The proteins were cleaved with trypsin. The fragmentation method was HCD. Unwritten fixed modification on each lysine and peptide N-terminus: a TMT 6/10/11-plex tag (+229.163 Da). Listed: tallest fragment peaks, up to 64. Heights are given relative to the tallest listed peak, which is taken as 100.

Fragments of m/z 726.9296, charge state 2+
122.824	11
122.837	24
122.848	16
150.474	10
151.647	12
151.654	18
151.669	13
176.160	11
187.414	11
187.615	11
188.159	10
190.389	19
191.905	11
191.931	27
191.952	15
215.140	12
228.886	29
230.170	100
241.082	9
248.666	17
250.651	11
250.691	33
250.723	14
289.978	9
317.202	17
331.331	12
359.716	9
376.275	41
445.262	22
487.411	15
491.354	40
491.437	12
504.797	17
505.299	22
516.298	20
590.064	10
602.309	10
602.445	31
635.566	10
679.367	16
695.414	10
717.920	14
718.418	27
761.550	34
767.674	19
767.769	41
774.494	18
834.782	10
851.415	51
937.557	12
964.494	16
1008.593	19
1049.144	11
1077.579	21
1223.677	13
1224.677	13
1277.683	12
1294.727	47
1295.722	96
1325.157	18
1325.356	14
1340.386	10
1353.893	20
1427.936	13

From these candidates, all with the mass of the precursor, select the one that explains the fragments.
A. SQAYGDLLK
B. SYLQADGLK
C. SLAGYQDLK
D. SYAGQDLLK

The answer is SQAYGDLLK, option A. Looking at matched b and y ions, we get 13 for A, 4 for B, 4 for C and 6 for D.

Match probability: 0.99
Marked peaks: 230.170: intact tag; 317.202: b1; 376.275: y1; 445.262: b2; 504.797: y7++; 516.298: b3; 602.445: y3; 679.367: b4; 717.920: precursor-H2O++; 718.418: precursor-NH3++; 774.494: y5; 851.415: b6; 937.557: y6; 964.494: b7; 1008.593: y7; 1077.579: b8